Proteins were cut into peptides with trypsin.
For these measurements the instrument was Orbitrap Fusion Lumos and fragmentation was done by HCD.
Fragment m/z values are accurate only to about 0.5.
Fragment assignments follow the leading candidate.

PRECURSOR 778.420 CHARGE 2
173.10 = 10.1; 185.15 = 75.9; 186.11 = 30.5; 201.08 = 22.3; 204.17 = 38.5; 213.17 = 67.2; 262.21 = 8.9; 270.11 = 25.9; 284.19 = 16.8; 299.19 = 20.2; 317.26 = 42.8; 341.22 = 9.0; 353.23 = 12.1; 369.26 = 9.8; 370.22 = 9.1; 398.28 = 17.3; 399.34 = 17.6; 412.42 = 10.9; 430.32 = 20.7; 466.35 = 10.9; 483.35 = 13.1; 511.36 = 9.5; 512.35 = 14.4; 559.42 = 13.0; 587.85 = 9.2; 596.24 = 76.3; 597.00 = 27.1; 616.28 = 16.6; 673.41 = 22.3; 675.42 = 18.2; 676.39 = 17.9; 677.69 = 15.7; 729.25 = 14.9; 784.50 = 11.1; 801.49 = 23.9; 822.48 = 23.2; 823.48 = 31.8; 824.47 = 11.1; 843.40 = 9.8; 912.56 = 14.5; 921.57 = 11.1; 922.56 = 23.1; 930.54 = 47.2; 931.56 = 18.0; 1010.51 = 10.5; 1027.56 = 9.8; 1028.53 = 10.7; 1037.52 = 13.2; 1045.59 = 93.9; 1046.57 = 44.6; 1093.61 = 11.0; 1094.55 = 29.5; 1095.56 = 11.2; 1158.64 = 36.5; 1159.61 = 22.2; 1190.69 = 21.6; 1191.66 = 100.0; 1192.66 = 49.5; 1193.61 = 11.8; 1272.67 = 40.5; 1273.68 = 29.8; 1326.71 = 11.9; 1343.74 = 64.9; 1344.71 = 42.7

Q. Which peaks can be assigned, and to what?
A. 204.17 y2 +GK, 317.26 y3 +L, 430.32 y4 +I, 559.42 y5 +E, 673.41 y6 +N, 801.49 y7 +Q, 930.54 y8 +E, 1045.59 y9 +D, 1158.64 y10 +L, 1272.67 y11 +N, 1343.74 y12 +A, 213.17 b2 +VL, 284.19 b3 +A, 398.28 b4 +N, 511.36 b5 +L, 299.19 y3-18, 412.42 y4-18, 784.50 y7-17, 912.56 y8-18, 1027.56 y9-18, 1028.53 y9-17, 1326.71 y12-17, 185.15 a2, 483.35 a5, 931.56 y8 isotope, 1046.57 y9 isotope, 1159.61 y10 isotope, 1273.68 y11 isotope, 1344.71 y12 isotope

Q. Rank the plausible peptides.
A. VLANLDEQNEILGK, 99%

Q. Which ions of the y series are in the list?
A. y2, y3, y4, y5, y6, y7, y8, y9, y10, y11 and y12.

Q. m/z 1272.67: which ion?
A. m/z 1272.67 = y11; the last 11 residues (NLDEQNEILGK), charge 1+.

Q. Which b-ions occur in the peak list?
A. b2, b3, b4 and b5.